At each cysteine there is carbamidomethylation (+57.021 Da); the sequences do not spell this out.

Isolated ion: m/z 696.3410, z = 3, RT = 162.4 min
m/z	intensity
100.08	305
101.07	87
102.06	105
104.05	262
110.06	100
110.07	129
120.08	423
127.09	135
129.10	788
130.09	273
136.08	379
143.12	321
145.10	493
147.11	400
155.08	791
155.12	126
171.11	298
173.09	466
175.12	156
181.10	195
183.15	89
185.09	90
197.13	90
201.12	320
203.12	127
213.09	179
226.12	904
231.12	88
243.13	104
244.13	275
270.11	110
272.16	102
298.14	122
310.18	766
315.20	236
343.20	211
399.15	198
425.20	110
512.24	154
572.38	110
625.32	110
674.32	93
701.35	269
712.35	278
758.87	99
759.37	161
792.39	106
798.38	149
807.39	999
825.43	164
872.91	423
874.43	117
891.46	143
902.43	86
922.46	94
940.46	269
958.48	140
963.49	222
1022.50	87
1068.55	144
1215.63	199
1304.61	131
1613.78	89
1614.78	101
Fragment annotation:
M immonium 104.05
F immonium 120.08
y(1)-H2O 129.10
y(1)-NH3 130.09
Y immonium 136.08
int AV-CO 143.12
a(2) 145.10
y(1) 147.11
b(2)-H2O 155.08
int AV 171.11
b(2) 173.09
int PD-CO 185.09
int IS 201.12
int VM-CO 203.12
int PD 213.09
b(3)-H2O 226.12
int VM 231.12
b(3) 244.13
int PDG 270.11
int TAV 272.16
y(2) 310.18
a(4) 315.20
b(4) 343.20
int PDGQ(deam) 399.15
y(3) 425.20
y(4) 512.24
y(5) 625.32
int PDGQ(deam)FK 674.32
y(12)++ 701.35
y(6) 712.35
y(13)++ 758.87
y(13)++ M+1 759.37
y(14)-H2O++ 798.38
y(14)++ 807.39
y(15)++ 872.91
y(8) 940.46
y(9) 1068.55
y(10) 1215.63
y(14) 1613.78
y(14) M+1 1614.78
Rank 1: ATAVMPDGQ(deam)FKDISLSDYK, very high, 99%
Formula: C92H143N21O32S
Calculated monoisotopic mass: 2085.9929 Da
Precursor error: +4.0 ppm
Species: Homo sapiens
Residues the ladder does not order: A1-T2, G8-Q9, D12-I13

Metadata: Origin (species): Homo sapiens. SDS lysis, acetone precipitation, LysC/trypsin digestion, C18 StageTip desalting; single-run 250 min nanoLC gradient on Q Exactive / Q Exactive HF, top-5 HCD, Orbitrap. Recorded for this sample: material: cell line; strain: IOSE397. Enzyme used for proteolysis: trypsin. Fragment ions were generated by HCD.